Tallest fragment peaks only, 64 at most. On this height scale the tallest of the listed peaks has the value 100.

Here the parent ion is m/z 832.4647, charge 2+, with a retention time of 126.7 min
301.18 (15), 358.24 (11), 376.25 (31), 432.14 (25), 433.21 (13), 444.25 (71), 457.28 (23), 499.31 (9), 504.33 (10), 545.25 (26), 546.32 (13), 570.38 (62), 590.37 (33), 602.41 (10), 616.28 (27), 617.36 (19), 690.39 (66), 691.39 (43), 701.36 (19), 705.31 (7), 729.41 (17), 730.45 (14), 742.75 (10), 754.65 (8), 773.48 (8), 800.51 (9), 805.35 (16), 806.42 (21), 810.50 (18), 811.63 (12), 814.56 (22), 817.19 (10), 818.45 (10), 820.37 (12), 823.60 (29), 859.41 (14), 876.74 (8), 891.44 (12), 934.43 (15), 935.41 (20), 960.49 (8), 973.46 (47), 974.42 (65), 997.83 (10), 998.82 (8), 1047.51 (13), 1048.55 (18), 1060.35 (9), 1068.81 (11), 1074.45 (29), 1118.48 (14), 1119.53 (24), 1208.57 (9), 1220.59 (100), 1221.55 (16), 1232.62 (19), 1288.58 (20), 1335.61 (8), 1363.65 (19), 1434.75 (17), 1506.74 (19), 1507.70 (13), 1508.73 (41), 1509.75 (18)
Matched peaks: none made
Rank 1: no confident match

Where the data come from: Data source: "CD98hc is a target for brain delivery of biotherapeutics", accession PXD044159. The specimen is from Homo sapiens. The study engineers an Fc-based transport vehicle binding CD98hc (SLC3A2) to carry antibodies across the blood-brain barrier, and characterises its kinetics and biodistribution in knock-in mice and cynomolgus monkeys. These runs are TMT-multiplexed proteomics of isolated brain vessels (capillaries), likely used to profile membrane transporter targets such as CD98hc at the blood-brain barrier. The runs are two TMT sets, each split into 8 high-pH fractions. Digested with trypsin. Mass spectrometer: Orbitrap Fusion. Fragmentation method: CID. Fragment tolerance: 0.5 m/z.